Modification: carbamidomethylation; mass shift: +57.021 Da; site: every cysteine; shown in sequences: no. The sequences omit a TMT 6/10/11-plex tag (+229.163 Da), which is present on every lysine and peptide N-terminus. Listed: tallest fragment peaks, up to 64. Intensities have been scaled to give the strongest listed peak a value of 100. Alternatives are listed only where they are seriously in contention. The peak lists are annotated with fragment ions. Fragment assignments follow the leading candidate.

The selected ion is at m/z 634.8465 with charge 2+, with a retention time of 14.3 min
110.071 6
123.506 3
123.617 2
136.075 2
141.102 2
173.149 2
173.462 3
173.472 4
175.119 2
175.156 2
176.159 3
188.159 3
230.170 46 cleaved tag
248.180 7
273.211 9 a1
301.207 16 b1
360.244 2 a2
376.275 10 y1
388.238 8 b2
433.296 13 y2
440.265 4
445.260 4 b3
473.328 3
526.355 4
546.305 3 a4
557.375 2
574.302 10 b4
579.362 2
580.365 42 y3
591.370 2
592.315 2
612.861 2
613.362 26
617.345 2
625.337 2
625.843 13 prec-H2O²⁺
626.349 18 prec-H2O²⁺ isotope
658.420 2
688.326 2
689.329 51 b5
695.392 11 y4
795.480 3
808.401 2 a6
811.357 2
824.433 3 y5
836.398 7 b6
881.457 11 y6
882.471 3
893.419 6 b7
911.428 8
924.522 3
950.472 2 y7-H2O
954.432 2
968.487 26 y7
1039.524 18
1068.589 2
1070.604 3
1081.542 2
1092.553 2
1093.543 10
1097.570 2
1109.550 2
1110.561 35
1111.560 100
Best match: ASGEDFGK
Assignment confidence: high
Mods: only the fixed ones
Chemical formula: C50[13C]8H91N11[15N]2O18
Theoretical neutral mass: 1267.6814 Da
Error: -2.3 ppm
Explained intensity: 52%
Backbone bonds with an ion: 7 of 7
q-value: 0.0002
Protein: N-acetyltransferase domain-containing protein (CTHT_0046660, G0S9P8)
Residues: 199-206
Residues whose order the peaks leave open: none

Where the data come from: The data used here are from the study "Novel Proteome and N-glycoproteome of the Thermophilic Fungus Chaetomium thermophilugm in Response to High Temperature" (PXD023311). The sample analysed here came from Thermochaetoides thermophila. The proteins underwent trypsin digestion. Fragmentation was carried out by HCD, with Q Exactive Plus as the instrument.